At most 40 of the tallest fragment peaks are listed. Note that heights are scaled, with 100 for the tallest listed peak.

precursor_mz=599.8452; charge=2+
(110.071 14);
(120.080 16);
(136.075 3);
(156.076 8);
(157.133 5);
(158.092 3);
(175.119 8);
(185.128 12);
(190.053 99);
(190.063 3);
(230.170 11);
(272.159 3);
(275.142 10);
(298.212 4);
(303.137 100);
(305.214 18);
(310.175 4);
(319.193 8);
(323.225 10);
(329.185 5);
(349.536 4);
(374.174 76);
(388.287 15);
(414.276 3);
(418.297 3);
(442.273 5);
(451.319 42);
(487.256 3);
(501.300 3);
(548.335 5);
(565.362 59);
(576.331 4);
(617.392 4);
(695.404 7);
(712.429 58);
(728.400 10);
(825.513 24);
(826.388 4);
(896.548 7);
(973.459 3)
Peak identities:
| m/z | ion |
|---|---|
| 120.08 | immonium F |
| 157.13 | internal IA-CO |
| 185.13 | internal IA |
| 190.05 | b1 |
| 275.14 | a2 |
| 298.21 | internal IAL |
| 303.14 | b2 |
| 305.21 | intact tag |
| 310.18 | b3-CH4SO |
| 374.17 | b3 |
| 451.32 | y1 |
| 487.26 | b4 |
| 548.34 | y2-NH3 |
| 565.36 | y2 |
| 695.40 | y3-NH3 |
| 712.43 | y3 |
| 825.51 | y4 |
| 896.55 | y5 |
Sequence: [Acetyl]-M[Oxidation]IALFNK[TMTpro] [99%]
Modified residues: acetylation on the N-terminus, oxidation on M1 and a TMTpro tag on K7
Chemical formula: C49[13C]7H92N10[15N]2O14S
Monoisotopic mass: 1197.6752 Da
Mass error: +0.5 ppm
Share of listed intensity explained: 81%
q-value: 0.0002
Protein's organism: Mus musculus

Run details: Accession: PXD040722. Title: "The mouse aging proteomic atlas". The sample was prepared from Mus musculus. Conditions of this sample: strain: C57BL/6J; genotype: wild type; mixed in run: ages 6, 15, 24 and 30 months. Digestion protease: trypsin. Recorded on Orbitrap Fusion Lumos.